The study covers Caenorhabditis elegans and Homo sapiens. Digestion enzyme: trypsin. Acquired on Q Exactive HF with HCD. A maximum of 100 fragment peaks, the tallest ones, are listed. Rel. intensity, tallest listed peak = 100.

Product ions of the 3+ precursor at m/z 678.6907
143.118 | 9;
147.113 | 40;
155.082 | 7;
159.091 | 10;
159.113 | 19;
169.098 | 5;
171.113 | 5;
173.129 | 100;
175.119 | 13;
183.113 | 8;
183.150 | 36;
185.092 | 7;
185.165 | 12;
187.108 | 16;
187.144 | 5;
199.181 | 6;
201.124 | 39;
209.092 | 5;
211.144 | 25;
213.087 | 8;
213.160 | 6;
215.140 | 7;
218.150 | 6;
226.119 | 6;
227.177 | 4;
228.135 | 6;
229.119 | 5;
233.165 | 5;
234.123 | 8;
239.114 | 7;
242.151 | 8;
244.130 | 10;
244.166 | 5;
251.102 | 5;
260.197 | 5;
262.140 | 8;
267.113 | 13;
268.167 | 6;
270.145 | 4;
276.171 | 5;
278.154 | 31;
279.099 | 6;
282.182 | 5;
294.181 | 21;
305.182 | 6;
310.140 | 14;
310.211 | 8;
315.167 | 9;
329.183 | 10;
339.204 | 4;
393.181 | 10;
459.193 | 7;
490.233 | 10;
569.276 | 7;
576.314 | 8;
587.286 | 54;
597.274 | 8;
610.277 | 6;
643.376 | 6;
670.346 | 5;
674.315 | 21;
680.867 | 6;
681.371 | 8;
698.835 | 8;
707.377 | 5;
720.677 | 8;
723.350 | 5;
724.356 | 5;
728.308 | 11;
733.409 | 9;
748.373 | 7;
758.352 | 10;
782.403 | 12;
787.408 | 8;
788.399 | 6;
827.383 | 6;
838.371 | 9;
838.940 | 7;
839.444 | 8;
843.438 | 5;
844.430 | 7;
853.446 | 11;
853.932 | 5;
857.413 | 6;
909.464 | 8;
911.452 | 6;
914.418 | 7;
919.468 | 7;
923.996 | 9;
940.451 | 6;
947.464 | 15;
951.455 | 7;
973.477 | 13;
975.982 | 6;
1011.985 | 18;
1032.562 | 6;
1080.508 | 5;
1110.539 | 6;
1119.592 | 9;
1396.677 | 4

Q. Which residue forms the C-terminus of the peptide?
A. Lysine, written K.

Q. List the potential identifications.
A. SIQPIVTNAHWLSPPDMK, confident

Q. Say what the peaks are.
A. 147.113 y1 +K; 278.154 y2 +M; 393.181 y3 +D; 490.233 y4 +P; 587.286 y5 +P; 674.315 y6 +S; 787.408 y7 +L; 973.477 y8 +W; 1110.539 y9 +H; 1396.677 y12 +TNA; 698.835 y12²⁺; 748.373 y13²⁺ +V; 853.446 y15²⁺ +PI; 201.124 b2 +SI; 329.183 b3 +Q; 680.867 b12²⁺; 569.276 y5-H2O; 844.430 y15-H2O²⁺; 183.113 b2-H2O; 173.129 a2; 310.140 internal-PPD; 310.211 internal-PIV; 315.167 internal-VTN; 339.204 internal-IQP; 159.091 imm(W); 681.371 b12²⁺ 13C
Probable co-eluting peptide: SGHDQVVDLLVVQGAPISAK (3+, m/z 678.38): 218.150 y2; 305.182 y3; 643.376 y7; 838.371 b8; 951.455 b9